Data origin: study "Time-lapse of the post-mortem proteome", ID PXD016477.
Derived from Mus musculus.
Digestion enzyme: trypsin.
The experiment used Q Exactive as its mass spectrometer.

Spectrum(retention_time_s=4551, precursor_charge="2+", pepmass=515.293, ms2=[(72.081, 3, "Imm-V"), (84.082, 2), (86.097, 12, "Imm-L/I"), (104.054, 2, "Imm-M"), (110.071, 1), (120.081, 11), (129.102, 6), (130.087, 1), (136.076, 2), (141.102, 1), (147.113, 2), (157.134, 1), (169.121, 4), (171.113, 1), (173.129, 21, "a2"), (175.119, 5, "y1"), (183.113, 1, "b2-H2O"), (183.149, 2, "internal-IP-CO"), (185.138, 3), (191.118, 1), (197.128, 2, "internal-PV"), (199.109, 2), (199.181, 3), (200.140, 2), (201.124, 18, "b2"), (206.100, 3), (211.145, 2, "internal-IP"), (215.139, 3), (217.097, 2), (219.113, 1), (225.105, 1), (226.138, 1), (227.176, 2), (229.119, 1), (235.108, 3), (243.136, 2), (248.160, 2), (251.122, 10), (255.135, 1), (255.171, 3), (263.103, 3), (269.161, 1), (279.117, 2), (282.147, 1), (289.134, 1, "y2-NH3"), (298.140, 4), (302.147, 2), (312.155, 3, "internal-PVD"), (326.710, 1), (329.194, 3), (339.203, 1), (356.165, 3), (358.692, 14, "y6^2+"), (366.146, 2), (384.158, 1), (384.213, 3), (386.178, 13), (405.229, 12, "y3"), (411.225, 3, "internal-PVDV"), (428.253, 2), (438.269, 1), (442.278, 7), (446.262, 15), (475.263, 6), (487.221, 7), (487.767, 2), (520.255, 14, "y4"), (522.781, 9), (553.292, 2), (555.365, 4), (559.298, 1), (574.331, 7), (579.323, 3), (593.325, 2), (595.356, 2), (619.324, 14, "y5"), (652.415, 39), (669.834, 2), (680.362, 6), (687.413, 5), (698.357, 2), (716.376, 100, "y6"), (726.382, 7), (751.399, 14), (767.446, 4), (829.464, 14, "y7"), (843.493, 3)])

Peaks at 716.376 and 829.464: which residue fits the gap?
Between the peaks lies a gap of 113.088, matching leucine or isoleucine (L/I), for which the residue mass is 113.084.

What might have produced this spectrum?
TVIPVDVMR (prob. 0.99)

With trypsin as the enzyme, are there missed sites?
No, none.

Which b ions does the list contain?
b2.

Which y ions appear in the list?
y1, y3, y4, y5, y6 and y7.